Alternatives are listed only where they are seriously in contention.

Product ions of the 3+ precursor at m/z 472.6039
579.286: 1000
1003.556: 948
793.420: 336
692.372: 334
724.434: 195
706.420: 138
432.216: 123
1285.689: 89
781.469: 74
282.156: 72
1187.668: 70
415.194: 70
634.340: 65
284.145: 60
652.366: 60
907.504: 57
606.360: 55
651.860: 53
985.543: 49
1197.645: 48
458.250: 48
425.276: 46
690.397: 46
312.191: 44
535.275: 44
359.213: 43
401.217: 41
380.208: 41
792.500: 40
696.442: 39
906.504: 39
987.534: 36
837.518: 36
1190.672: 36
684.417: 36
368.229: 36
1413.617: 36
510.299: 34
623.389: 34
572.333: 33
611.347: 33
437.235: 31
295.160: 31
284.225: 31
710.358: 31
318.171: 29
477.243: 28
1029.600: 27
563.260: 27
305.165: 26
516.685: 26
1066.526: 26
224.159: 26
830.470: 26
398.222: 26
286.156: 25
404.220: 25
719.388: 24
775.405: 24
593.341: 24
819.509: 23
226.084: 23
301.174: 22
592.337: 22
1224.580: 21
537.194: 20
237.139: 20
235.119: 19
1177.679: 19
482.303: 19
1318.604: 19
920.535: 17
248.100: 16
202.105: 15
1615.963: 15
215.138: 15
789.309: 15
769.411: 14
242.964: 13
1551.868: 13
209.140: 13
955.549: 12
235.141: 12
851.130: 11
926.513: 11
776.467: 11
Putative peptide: INGKPITIFQER
Confidence: 99%
Runners-up: -
Intensity explained: 67%
Bond coverage: 7 of 11
Peptide ends: one end was not made by the enzyme
Residues the ladder does not order: N2-K4, Q10-R12
Ions assigned:
- 579.286: y4
- 1003.556: y8
- 793.420: y6
- 692.372: y5
- 724.434: b7
- 706.420: b7-H2O
- 432.216: y3
- 1285.689: y11-NH3
- 415.194: y3-NH3
- 652.366: y11 2+ M+1
- 606.360: b6-NH3
- 651.860: y11 2+
- 985.543: y8-H2O
- 425.276: internal PITI
- 312.191: internal PIT
- 696.442: a7
- 906.504: y7
- 837.518: b8
- 510.299: b5
- 623.389: b6
- 775.405: y6-H2O
- 819.509: b8-H2O
- 215.138: internal IT

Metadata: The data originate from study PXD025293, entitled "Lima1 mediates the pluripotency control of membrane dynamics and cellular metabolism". Source organism: Mus musculus. Experimental condition: treatment: proximity-dependent biotinylation of Lima1 interactors; extract: anti-biotin antibody enrichment of biotinylated peptides. Digestion protease: trypsin. Data were collected on timsTOF Pro. Fragment peaks have been charge-reduced to 1+ wherever their charge could be determined.